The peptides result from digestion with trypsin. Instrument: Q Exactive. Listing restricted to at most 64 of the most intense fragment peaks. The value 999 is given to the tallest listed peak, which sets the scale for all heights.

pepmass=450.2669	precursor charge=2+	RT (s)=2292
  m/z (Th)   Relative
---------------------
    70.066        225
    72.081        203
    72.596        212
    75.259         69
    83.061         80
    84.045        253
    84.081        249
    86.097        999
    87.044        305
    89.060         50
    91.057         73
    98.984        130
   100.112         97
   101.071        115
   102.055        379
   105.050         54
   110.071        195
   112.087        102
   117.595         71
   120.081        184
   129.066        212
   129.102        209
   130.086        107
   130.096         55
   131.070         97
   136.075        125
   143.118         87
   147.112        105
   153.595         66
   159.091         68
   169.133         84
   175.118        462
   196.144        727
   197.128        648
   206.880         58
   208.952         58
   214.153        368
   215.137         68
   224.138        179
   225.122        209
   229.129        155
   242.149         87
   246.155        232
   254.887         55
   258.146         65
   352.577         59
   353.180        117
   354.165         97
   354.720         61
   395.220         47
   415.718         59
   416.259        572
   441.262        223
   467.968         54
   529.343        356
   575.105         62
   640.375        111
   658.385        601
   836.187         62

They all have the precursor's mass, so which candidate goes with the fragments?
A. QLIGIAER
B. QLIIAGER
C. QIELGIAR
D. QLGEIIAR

Best fit: C
Matching the b and y ions to the spectrum gives 3 for A, 3 for B, 6 for C and 4 for D.

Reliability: very high
Ions assigned: E-H2O immonium 84.045, L/I immonium 86.097, a1 101.071, E immonium 102.055, R-NH3 immonium 112.087, y1 175.118, a2 214.153, b2-H2O 224.138, b2-NH3 225.122, y2-NH3 229.129, b2 242.149, y2 246.155, b3-H2O 353.180, b3-NH3 354.165, y4 416.259, p-H2O²⁺ 441.262, y5 529.343, y6-H2O 640.375, y6 658.385